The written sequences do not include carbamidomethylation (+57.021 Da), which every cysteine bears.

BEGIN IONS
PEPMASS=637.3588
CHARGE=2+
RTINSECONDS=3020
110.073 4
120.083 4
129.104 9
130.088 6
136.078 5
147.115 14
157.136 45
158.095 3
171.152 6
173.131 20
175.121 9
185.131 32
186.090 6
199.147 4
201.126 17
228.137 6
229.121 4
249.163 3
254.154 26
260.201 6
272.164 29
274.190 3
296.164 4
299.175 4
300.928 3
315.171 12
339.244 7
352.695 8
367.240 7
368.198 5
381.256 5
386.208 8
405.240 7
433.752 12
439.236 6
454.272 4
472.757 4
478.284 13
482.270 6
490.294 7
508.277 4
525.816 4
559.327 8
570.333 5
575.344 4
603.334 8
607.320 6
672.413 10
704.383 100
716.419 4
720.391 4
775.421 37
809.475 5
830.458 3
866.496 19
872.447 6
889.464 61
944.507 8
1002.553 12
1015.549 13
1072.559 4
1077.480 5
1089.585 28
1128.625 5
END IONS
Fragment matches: y1 (175.12), y2 (274.19), y4 (478.28), y6 (704.38), y6(2+) (352.70), y7 (775.42), y8 (889.46), y9 (1002.55), y10 (1089.59), b2 (185.13), b3 (272.16), b6 (570.33), y1-NH3 (158.10), y10-NH3 (1072.56), b3-H2O (254.15), b4-H2O (367.24), b5-NH3 (482.27), a2 (157.14), int LS-CO (173.13), int NA (186.09), int LS (201.13), int LN (228.14), int LNA (299.18), int SLN (315.17), int SLNA (386.21), immonium F (120.08)
Match: ALSLNAPEGFVR (very high)
Theoretical neutral mass: 1272.6826 Da
Mass error: +16.0 ppm
Intensity explained: 68%
Bonds covered: 8 of 11
Measured neutral mass: 1272.703 Da

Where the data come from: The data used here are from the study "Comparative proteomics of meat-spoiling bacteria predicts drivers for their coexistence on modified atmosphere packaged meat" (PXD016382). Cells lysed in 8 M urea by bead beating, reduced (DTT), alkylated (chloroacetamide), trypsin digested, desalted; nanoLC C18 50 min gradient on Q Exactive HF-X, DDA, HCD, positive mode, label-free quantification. Experimental condition: material: bacterial cells; medium: meat simulation medium; time: exponential growth phase. Digest: trypsin. Mass spectrometer: Q Exactive HF-X. Fragmentation method: HCD.